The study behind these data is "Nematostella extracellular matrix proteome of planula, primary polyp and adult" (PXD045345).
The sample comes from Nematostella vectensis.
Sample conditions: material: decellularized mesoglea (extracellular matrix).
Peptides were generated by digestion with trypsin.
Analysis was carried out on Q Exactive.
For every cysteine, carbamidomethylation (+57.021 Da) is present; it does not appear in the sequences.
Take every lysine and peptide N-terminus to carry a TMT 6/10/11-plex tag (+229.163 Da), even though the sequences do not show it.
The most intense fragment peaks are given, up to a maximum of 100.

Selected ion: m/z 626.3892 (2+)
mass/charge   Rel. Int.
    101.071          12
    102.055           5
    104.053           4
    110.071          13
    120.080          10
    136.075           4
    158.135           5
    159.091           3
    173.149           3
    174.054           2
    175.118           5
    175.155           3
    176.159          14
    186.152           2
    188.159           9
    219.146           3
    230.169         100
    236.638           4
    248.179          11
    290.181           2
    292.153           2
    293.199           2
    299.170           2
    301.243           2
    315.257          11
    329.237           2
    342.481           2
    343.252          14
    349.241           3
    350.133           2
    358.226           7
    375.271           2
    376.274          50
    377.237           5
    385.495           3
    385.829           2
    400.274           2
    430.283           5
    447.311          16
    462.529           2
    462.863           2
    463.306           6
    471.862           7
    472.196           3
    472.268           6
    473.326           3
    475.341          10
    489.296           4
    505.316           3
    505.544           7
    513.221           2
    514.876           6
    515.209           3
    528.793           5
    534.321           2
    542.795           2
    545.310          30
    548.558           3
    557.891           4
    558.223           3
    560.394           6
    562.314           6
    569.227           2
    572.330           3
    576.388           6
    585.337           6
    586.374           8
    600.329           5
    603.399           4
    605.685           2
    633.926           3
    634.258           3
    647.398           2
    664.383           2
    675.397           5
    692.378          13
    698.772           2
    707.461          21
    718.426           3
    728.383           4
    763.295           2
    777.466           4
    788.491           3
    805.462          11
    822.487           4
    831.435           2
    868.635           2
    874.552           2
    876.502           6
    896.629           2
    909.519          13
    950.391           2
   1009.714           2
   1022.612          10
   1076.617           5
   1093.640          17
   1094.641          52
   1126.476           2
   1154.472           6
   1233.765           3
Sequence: LSDFIAK [likely]; or ISDFLAK [unlikely]
These differ only by I and L, which have the same mass.
Peak labels (best match): 230.169 = cleaved tag, 376.274 = y1, 545.310 = b3, 707.461 = y4, 447.311 = y2, 343.252 = b1, 692.378 = b4, 909.519 = y6, 315.257 = a1, 805.462 = b5, 120.080 = immonium F, 876.502 = b6, 560.394 = y3, 430.283 = b2, 822.487 = y5, 777.466 = a5, 664.383 = a4, 350.133 = SDF internal